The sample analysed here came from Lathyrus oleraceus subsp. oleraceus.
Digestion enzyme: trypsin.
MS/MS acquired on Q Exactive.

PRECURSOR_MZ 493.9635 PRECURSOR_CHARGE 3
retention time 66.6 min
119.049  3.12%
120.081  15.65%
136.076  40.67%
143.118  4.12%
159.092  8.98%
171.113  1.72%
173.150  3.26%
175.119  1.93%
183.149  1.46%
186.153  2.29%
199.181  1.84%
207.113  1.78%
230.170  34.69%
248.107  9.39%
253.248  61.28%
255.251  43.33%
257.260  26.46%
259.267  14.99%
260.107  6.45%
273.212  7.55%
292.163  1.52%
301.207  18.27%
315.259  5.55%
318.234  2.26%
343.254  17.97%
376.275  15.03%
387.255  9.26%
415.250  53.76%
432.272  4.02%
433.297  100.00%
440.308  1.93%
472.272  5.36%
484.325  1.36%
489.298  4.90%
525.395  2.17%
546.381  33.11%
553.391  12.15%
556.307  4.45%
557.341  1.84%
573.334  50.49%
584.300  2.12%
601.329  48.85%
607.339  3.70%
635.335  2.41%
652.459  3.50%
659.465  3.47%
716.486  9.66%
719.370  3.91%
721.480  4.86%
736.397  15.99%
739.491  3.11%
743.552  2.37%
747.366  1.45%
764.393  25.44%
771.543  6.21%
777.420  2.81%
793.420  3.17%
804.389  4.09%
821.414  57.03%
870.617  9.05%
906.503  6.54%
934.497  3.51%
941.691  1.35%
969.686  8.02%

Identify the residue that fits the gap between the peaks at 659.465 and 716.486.
Measured gap 57.021 versus residue mass 57.021: a match to glycine (G).

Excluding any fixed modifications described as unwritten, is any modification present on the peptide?
Yes: a TMT 6/10/11-plex tag on the N-terminus and a TMT 6/10/11-plex tag on K9.

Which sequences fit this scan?
(tmt)-ANWYGLLGK(tmt)
Chance of being right: 99%

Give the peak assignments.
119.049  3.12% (unassigned)
120.081  15.65% (unassigned)
136.076  40.67% (Y immonium)
143.118  4.12% (int(GL-CO))
159.092  8.98% (W immonium)
171.113  1.72% (int(GL))
173.150  3.26% (unassigned)
175.119  1.93% (unassigned)
183.149  1.46% (unassigned)
186.153  2.29% (unassigned)
199.181  1.84% (unassigned)
207.113  1.78% (unassigned)
230.170  34.69% (tag ion)
248.107  9.39% (unassigned)
253.248  61.28% (unassigned)
255.251  43.33% (unassigned)
257.260  26.46% (unassigned)
259.267  14.99% (unassigned)
260.107  6.45% (unassigned)
273.212  7.55% (a1)
292.163  1.52% (unassigned)
301.207  18.27% (b1)
315.259  5.55% (unassigned)
318.234  2.26% (unassigned)
343.254  17.97% (unassigned)
376.275  15.03% (y1)
387.255  9.26% (a2)
415.250  53.76% (b2)
432.272  4.02% (unassigned)
433.297  100.00% (y2)
440.308  1.93% (unassigned)
472.272  5.36% (unassigned)
484.325  1.36% (unassigned)
489.298  4.90% (unassigned)
525.395  2.17% (unassigned)
546.381  33.11% (y3)
553.391  12.15% (unassigned)
556.307  4.45% (unassigned)
557.341  1.84% (unassigned)
573.334  50.49% (a3)
584.300  2.12% (b3-NH3)
601.329  48.85% (b3)
607.339  3.70% (unassigned)
635.335  2.41% (unassigned)
652.459  3.50% (unassigned)
659.465  3.47% (y4)
716.486  9.66% (y5)
719.370  3.91% (unassigned)
721.480  4.86% (unassigned)
736.397  15.99% (a4)
739.491  3.11% (unassigned)
743.552  2.37% (unassigned)
747.366  1.45% (b4-NH3)
764.393  25.44% (b4)
771.543  6.21% (unassigned)
777.420  2.81% (unassigned)
793.420  3.17% (a5)
804.389  4.09% (b5-NH3)
821.414  57.03% (b5)
870.617  9.05% (unassigned)
906.503  6.54% (a6)
934.497  3.51% (b6)
941.691  1.35% (unassigned)
969.686  8.02% (unassigned)

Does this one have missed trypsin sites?
No, none.

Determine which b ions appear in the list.
b1, b2, b3, b4, b5 and b6.

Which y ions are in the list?
y1, y2, y3, y4 and y5.